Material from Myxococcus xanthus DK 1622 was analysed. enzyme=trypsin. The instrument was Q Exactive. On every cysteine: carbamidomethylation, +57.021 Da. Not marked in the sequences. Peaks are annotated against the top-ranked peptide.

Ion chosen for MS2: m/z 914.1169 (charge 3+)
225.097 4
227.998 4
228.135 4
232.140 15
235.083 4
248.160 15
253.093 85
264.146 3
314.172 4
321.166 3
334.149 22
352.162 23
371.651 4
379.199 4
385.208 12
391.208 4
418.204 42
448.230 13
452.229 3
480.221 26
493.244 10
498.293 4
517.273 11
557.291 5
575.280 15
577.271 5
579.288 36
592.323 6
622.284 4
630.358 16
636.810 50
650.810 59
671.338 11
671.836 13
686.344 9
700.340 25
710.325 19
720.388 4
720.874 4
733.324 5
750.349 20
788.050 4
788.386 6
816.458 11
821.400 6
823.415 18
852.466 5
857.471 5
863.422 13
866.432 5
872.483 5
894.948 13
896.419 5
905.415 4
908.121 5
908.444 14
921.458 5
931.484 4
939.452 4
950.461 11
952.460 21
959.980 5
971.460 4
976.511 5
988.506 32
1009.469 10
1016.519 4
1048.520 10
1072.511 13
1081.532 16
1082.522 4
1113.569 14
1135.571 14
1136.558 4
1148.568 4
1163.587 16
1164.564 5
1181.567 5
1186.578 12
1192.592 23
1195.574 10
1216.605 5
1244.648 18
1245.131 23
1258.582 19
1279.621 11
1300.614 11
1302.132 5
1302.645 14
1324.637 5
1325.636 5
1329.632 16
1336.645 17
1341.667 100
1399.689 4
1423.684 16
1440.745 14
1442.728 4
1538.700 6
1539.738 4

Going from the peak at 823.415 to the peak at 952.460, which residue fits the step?
The two peaks differ by 129.045; this matches glutamate (E), residue mass 129.043.

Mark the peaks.
248.160 [y2], 379.199 [y3], 493.244 [y4], 622.284 [y5], 750.349 [y6], 863.422 [y7], 976.511 [y8], 1113.569 [y9], 557.291 [y9^2+], 1341.667 [y11], 671.338 [y11^2+], 1440.745 [y12], 720.874 [y12^2+], 866.432 [y15^2+], 894.948 [y16^2+], 1081.532 [y19^2+], 1244.648 [y22^2+], 1302.132 [y23^2+], 253.093 [b2], 352.162 [b3], 480.221 [b4], 579.288 [b5], 710.325 [b6], 823.415 [b7], 952.460 [b8], 1009.469 [b9], 1300.614 [b12], 650.810 [b12^2+], 1399.689 [b13], 700.340 [b13^2+], 939.452 [b17^2+], 1181.567 [b21^2+], 733.324 [y6-NH3], 1324.637 [y11-NH3], 1423.684 [y12-NH3], 950.461 [y17-H2O^2+], 1072.511 [y19-H2O^2+], 1186.578 [y21-NH3^2+], 235.083 [b2-H2O], 334.149 [b3-H2O], 225.097 [a2], 908.121 [precursor-H2O^3+], 908.444 [precursor-NH3^3+], 228.135 [internal VQ], 391.208 [internal PGHV], 592.323 [internal PMHLI], 720.388 [internal PMHLIQ], 671.836 [y11^2+ isotope], 1302.645 [y23^2+ isotope], 1325.636 [y11-NH3 isotope]

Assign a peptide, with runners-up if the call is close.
{"HDVQVMIEGPGHVPMHLIQENMTK": "near certain"}